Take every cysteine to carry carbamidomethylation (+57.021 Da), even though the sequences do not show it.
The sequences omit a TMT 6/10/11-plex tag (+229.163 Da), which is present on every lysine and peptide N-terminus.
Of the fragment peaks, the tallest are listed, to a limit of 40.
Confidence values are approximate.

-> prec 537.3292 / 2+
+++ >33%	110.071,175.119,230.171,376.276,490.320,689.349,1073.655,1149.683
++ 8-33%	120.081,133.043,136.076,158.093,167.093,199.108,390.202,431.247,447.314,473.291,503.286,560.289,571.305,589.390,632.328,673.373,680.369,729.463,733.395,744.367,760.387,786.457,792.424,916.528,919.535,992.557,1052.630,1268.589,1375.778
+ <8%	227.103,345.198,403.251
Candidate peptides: {"DNTLLLR": "98%"}
Elemental formula: C44[13C]4H85N12[15N]O14 | Cleavages seen: 5 of 6 | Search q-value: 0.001 | Observed mass: 1072.644 Da
What each peak is: whole tag at 230.17 | y1 at 175.12 | parent at 1073.66 | b4 at 673.37 | b3 at 560.29 | a2 at 431.25 | b5 at 786.46 | y6 at 729.46 | y1-17 at 158.09 | b1 at 345.20

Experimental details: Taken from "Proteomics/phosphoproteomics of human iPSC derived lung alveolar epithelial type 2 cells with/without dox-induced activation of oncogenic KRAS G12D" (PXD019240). Sampled organism(s): Homo sapiens. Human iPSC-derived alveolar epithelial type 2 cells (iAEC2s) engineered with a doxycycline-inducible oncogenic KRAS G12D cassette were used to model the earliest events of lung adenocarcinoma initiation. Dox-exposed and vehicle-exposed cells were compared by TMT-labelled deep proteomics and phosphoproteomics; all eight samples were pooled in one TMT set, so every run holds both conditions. The sample: strain: iPSC line with NKX2-1 GFP and SFTPC tdTomato reporters; material: iPSC-derived alveolar epithelial type 2 cells; genotype: doxycycline-inducible KRAS G12D in AAVS1; extract: whole proteome; tmt mix: doxycycline vs vehicle. Digest: trypsin. The data come from Q Exactive HF-X. These are deconvoluted peaks, so an ion of higher charge, the precursor included, can appear at its 1+ m/z.